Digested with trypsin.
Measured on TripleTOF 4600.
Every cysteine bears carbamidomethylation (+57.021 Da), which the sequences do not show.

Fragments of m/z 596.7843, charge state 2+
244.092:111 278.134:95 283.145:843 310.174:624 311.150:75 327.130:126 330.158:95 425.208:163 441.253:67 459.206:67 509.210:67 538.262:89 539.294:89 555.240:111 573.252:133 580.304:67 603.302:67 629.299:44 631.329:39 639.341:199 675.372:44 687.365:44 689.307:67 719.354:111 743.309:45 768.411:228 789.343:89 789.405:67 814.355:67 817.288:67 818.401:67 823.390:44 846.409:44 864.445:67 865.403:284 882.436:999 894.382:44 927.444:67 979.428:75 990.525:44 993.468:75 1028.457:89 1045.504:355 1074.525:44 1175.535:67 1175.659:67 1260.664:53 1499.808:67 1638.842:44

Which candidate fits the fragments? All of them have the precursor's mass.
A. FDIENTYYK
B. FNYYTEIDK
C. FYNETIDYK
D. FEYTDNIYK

FYNETIDYK, candidate C.

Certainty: confident
Ion assignments: a2 = 283.145 | y2 = 310.174 | y3 = 425.208 | y5 = 639.341 | y7-NH3 = 865.403 | y7 = 882.436 | b8-H2O = 1028.457 | y8 = 1045.504